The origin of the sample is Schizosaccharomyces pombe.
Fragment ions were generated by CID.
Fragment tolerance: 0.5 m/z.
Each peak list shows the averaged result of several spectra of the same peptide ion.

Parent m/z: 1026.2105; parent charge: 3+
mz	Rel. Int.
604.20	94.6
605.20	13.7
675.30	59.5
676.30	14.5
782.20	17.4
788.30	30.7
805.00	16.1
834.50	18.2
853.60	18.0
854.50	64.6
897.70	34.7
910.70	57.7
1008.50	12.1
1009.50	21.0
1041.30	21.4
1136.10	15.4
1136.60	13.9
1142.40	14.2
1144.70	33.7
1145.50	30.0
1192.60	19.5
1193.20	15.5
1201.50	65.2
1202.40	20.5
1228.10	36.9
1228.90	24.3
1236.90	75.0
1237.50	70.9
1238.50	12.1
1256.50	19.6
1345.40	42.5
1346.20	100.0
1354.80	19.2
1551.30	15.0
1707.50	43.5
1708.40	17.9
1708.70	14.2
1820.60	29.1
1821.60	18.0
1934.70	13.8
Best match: LVGVPC[+57.0215]GVATQQILDGVINTPGVLAPNDMK (strong, 90%)
Molecular formula: C134H226N36O42S2
Explained intensity: 57%
Bond coverage: 10 of 29
From protein: Saccharopine dehydrogenase [NADP(+), L-glutamate-forming] (lys9, O59711)
Position in protein: 397-426
Taxon: Schizosaccharomyces pombe
Fragment matches: 604.20 -> y5, 605.20 -> y5 13C, 675.30 -> y6, 676.30 -> y6 13C, 782.20 -> b8, 788.30 -> y7, 805.00 -> b16^2, 854.50 -> b17^2, 910.70 -> b18^2, 1009.50 -> b20-H2O^2, 1041.30 -> y10, 1136.10 -> b23-H2O^2, 1142.40 -> y11, 1144.70 -> b23^2, 1192.60 -> b12-H2O or b24-H2O^2, 1201.50 -> b24^2, 1228.10 -> b25-H2O^2, 1236.90 -> b25^2, 1256.50 -> y12, 1354.80 -> y26^2, 1934.70 -> b19